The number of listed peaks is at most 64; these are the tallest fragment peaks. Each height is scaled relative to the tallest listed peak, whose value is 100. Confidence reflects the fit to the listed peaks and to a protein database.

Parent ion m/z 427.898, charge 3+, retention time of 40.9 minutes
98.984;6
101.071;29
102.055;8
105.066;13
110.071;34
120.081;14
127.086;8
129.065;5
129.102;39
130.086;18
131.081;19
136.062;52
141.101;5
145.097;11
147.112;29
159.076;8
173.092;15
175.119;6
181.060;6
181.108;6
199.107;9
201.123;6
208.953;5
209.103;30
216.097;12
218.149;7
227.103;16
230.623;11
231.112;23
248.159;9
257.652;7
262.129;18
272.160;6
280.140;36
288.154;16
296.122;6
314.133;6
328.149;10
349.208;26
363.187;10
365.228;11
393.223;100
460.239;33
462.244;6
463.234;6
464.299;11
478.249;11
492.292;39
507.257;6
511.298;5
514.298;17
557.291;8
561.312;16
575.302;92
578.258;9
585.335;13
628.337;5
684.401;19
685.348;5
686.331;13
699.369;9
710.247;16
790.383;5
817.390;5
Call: HAALVSQPETTK - 99%
Modifications: none; Molecular formula: C55H92N16O19; Bond coverage: 9 of 11; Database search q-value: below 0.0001; Neutral mass: 1280.672 Da
Explained peaks: 101.071: Q immonium, 102.055: E immonium, 110.071: H immonium, 129.102: y1-H2O, 130.086: y1-NH3, 147.112: y1, 181.108: a2, 199.107: internal PE-CO, 209.103: b2, 216.097: internal SQ, 227.103: internal PE, 230.623: y4-H2O²⁺, 231.112: y4-NH3²⁺, 248.159: y2, 262.129: b3-H2O, 280.140: b3, 288.154: y5²⁺, 328.149: internal PET, 349.208: y3, 365.228: a4, 393.223: b4, 460.239: y4-H2O, 464.299: a5, 478.249: y4, 492.292: b5, 557.291: y5-H2O, 561.312: b6-H2O, 575.302: y5, 685.348: y6-H2O, 686.331: y6-NH3

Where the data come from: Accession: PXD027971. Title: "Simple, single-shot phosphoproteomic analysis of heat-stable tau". The study's record names Macaca mulatta and Rattus norvegicus. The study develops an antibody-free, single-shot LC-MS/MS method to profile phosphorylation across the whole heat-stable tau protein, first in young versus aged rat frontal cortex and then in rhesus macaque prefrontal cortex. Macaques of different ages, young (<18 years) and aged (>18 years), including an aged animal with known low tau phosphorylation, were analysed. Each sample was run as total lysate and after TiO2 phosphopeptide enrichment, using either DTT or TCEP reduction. Recorded for this sample: material: dorsolateral prefrontal cortex; time: 7 years of age; age group: young; extract: heat-stable fraction, total lysate (unenriched). Peptides were generated by digestion with trypsin. For these measurements the instrument was Q Exactive.